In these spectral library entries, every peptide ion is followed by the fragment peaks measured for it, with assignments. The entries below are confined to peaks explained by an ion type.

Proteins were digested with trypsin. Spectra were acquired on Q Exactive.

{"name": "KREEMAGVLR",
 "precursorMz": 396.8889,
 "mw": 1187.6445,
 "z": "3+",
 "peaks": [[102.0554, 9, "imm. E"], [104.0532, 28, "imm. M"], [112.0871, 3, "imm. R-17"], [129.0660, 3, "int AG"], [129.1026, 24, "int GV-28"], [157.0971, 2, "int GV"], [158.0927, 9, "y(1)-17"], [175.1191, 40, "y(1)"], [228.1343, 6, "int AGV"], [263.6350, 20, "b(4)-17^2+"], [268.1766, 8, "b(2)-17"], [271.1758, 15, "y(2)-17"], [272.1479, 3, "b(4)^2+"], [288.2027, 31, "y(2)"], [329.1558, 7, "b(5)-17^2+"], [337.6679, 2, "b(5)^2+"], [373.1876, 2, "b(6)^2+"], [387.2727, 15, "y(3)"], [427.2678, 3, "y(4)-17"], [444.2930, 100, "y(4)"], [515.3321, 69, "y(5)"], [526.2610, 34, "b(4)-17"], [530.7839, 9, "y(9)^2+"], [543.2871, 17, "b(4)"], [646.3647, 8, "y(6)"], [657.3052, 13, "b(5)-17"], [674.3308, 8, "b(5)"], [785.3578, 3, "b(7)-17"], [802.3865, 3, "b(7)"]]}
ID confidence: confident

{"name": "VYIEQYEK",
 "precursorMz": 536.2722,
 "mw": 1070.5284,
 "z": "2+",
 "peaks": [[101.0713, 8, "imm. Q"], [102.0553, 3, "imm. E"], [129.1023, 22, "y(1)-18"], [130.0864, 7, "y(1)-17"], [136.0757, 100, "imm. Y"], [147.1127, 15, "y(1)"], [215.1388, 4, "int IE-28"], [235.1440, 60, "a(2)"], [243.1335, 3, "int IE"], [249.1590, 16, "int YI-28"], [258.1073, 6, "int EQ"], [258.1444, 10, "y(2)-18"], [263.1393, 19, "b(2)"], [276.1559, 10, "y(2)"], [277.1548, 9, "int YI"], [293.1137, 3, "int YE"], [371.1905, 13, "int IEQ"], [403.1592, 3, "int EQY-18"], [421.1702, 3, "int EQY"], [439.2173, 23, "y(3)"], [549.2667, 4, "y(4)-18"], [550.2536, 13, "y(4)-17"], [567.2775, 12, "y(4)"], [678.3121, 6, "y(5)-18"], [696.3142, 26, "y(5)"], [809.4047, 48, "y(6)"], [972.4722, 18, "y(7)"]]}
ID confidence: confident